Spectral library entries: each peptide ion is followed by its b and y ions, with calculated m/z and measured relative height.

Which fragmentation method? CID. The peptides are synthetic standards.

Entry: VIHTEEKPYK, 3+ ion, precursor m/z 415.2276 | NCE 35
213.160	7	b2
332.687	9	y5++
350.219	3	b3
397.208	1	y6++
407.229	7	y3
447.732	6	y7++
516.261	100	y8++
535.324	2	y4
549.285	2	b9++
572.803	16	y9++
580.309	6	b5
709.352	2	b6
894.457	1	y7

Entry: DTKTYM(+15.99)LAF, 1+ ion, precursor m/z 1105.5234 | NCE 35
446.225	4	b4
497.243	3	y4
609.288	12	b5
660.306	15	y5
756.323	13	b6
761.354	8	y6
869.407	39	b7
889.449	16	y7
940.444	100	b8
990.496	82	y8

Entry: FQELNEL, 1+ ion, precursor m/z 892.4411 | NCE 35
276.134	3	b2
375.187	11	y3
405.177	20	b3
488.271	9	y4
518.261	26	b4
617.314	20	y5
632.304	29	b5
745.373	9	y6
761.346	100	b6

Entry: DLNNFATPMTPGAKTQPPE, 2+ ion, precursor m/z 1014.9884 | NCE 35
342.166	43	y3
343.161	4	b3
470.225	2	y4
571.272	1	y5
604.273	7	b5
627.313	3	y12++
675.310	5	b6
699.367	6	y6
713.356	2	y14++
770.404	2	y7
776.357	17	b7
786.890	2	y15++
827.426	4	y8
843.911	2	y16++
844.409	4	b16++
892.935	11	b17++
900.933	5	y17++
924.479	73	y9
941.462	5	b18++
957.475	5	y18++
1004.451	1	b9
1025.526	9	y10
1105.498	20	b10
1156.567	2	y11
1253.620	100	y12
1330.610	3	b13
1354.667	21	y13
1425.704	11	y14
1458.705	2	b14
1559.752	4	b15
1572.773	2	y15
1686.816	1	y16
1687.811	74	b16

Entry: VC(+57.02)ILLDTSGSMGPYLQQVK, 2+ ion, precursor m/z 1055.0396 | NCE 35
373.190	4	b3
374.240	7	y3
486.274	7	b4
502.298	16	y4
599.359	10	b5
604.311	2	y11++
615.382	14	y5
647.827	1	y12++
698.350	2	y13++
714.385	7	b6
755.864	2	y14++
778.446	2	y6
812.406	2	y15++
815.433	8	b7
875.499	42	y7
902.465	10	b8
925.490	17	y17++
932.520	100	y8
959.487	13	b9
1005.505	4	y18++
1046.519	31	b10
1063.560	12	y9
1150.593	19	y10
1177.559	18	b11
1207.614	31	y11
1234.581	16	b12
1294.646	15	y12
1331.633	2	b13
1395.694	7	y13
1494.697	9	b14
1510.721	14	y14
1607.781	9	b15
1623.805	6	y15
1735.839	4	b16
1736.889	12	y16
1863.898	2	b17

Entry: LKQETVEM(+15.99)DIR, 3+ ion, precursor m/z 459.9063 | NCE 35
175.119	17	y1
185.626	2	b3++
242.186	19	b2
275.636	11	y4++
288.203	85	y2
300.671	8	b5++
340.158	51	y5++
350.205	28	b6++
370.245	7	b3
389.692	35	y6++
403.230	38	y3
414.727	32	b7++
440.216	27	y7++
488.244	15	b8++
499.287	18	b4
504.737	6	y8++
545.758	79	b9++
550.265	76	y4
568.766	20	y9++
600.335	26	b5
602.300	4	b10++
632.814	18	y10++
679.308	100	y5
699.404	43	b6
778.376	8	y6
828.446	5	b7

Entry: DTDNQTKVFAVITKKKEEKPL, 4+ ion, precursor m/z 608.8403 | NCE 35
217.082	9	b2
229.155	9	y2
332.109	4	b3
357.250	3	y3
372.219	4	y6++
405.255	3	y10+++
436.266	4	y7++
438.278	12	y11+++
446.152	1	b4
451.714	4	b8++
461.957	4	y12+++
486.292	7	y4
500.314	4	y8++
510.980	17	y13+++
521.279	4	b14+++
525.249	1	b9++
544.003	20	y14+++
550.837	25	y9++
560.767	6	b10++
574.210	3	b5
586.701	14	y15+++
620.384	6	y16+++
649.690	13	b17+++
656.914	45	y11++
663.070	4	y17+++
666.843	3	b12++
675.258	4	b6
692.432	58	y12++
701.084	9	y18+++
717.367	10	b13++
735.402	16	b19+++
739.426	100	y19+++
743.430	6	y6
765.966	36	y13++
767.753	10	b20+++
773.109	9	y20+++
781.415	3	b14++
803.353	6	b7
815.501	14	y14++
845.462	6	b15++
871.525	3	y7
902.421	12	b8
1120.527	3	b10

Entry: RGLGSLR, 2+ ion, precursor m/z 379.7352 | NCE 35
175.119	84	y1
214.130	3	b2
236.137	3	b5++
273.174	1	y5++
288.203	8	y2
292.679	4	b6++
301.685	11	y6++
327.214	7	b3
375.235	1	y3
384.235	5	b4
432.257	16	y4
471.267	49	b5
545.341	20	y5
584.352	100	b6
602.362	78	y6